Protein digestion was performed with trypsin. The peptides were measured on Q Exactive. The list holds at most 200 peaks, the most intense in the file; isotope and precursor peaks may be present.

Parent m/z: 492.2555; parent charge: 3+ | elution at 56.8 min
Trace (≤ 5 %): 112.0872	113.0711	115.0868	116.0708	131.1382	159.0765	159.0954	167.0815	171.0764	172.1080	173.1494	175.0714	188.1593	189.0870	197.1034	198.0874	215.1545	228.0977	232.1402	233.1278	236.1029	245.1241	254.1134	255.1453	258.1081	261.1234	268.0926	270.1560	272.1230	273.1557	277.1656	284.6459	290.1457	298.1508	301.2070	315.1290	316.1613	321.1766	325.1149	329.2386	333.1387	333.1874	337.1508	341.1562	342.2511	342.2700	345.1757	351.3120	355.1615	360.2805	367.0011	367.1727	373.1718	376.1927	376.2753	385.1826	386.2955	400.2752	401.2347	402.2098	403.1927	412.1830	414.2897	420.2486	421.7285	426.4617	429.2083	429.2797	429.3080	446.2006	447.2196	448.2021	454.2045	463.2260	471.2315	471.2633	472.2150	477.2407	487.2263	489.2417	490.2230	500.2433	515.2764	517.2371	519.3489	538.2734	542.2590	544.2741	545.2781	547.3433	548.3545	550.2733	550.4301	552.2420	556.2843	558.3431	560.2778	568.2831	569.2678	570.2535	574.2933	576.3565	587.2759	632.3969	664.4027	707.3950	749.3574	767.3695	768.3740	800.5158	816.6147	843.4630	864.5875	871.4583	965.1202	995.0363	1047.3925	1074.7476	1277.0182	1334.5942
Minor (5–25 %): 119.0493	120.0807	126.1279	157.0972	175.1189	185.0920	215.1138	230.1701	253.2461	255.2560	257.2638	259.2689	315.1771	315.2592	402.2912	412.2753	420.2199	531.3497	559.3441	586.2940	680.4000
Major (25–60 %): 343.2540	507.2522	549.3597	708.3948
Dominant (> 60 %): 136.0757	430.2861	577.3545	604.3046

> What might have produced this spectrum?
[TMT6plex]-LSFMYPSSTGR [high]

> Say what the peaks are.
175.12	y(1)+ +R
232.14	y(2)+ +G
333.19	y(3)+ +T
420.22	y(4)+ +S
507.25	y(5)+ +S
604.30	y(6)+ +P
767.37	y(7)+ +Y
343.25	b(1)+ +[TMT6plex]-L
430.29	b(2)+ +S
577.35	b(3)+ +F
708.39	b(4)+ +M
871.46	b(5)+ +Y
215.11	y(2)-NH3+
315.18	y(3)-H2O+
316.16	y(3)-NH3+
402.21	y(4)-H2O+
403.19	y(4)-NH3+
489.24	y(5)-H2O+
490.22	y(5)-NH3+
245.12	y(5)-H2O++
586.29	y(6)-H2O+
587.28	y(6)-NH3+
749.36	y(7)-H2O+
412.28	b(2)-H2O+
559.34	b(3)-H2O+
315.26	a(1)+
402.29	a(2)+
549.36	a(3)+
680.40	a(4)+
843.46	a(5)+
157.10	internal PS-CO
159.08	internal TG
167.08	internal PS-H2O
171.08	internal ST-H2O
175.07	internal SS
185.09	internal PS
189.09	internal ST
233.13	internal YP-CO
254.11	internal PSS-H2O
261.12	internal YP
272.12	internal PSS
333.14	internal SSTG
373.17	internal PSST
112.09	imm. R-NH3
120.08	imm. F
136.08	imm. Y
230.17	cleaved tag
126.13	tag reporter
131.14	tag reporter
768.37	y(7)+ isotope

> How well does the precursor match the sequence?
m/z calculated: 492.2569. Resulting error: -2.9 ppm.

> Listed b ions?
b1, b2, b3, b4 and b5.